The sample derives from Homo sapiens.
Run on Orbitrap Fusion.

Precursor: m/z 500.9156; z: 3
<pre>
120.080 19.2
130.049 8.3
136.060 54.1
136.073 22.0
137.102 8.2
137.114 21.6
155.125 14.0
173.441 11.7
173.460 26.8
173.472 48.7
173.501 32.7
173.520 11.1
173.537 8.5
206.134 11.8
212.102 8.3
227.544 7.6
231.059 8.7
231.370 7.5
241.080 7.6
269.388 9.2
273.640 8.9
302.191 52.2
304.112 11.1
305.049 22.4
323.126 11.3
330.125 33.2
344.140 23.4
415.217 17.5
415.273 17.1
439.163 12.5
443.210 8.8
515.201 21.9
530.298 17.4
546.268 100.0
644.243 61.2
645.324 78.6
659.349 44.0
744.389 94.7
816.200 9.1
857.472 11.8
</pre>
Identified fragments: 120.080 = Imm-F, 137.114 = y1-H2O, 155.125 = y1, 206.134 = b2-H3PO4, 212.102 = PN internal, 231.059 = DD internal, 273.640 = b5-H3PO4(2+), 302.191 = y2, 304.112 = b2, 330.125 = VDD internal, 344.140 = DDL internal, 415.273 = y3, 443.210 = LVDD internal, 515.201 = b4, 530.298 = y4, 546.268 = b5-H3PO4, 644.243 = b5, 645.324 = y5, 659.349 = b6-H3PO4, 744.389 = y6, 857.472 = y7
Interpretation: K[+8.0142]S[+79.9663]PNELVDDLFK[+8.0142] (confident)
Modified residues: a heavy SILAC label on K1, phosphorylation on S2 and a heavy SILAC label on K12; Molecular formula: C51[13C]12H102N11[15N]4O24P; Mass error: +0.4 ppm; Matched intensity: 66%; Organism: Homo sapiens; Residues whose order the peaks leave open: K1-S2, P3-N4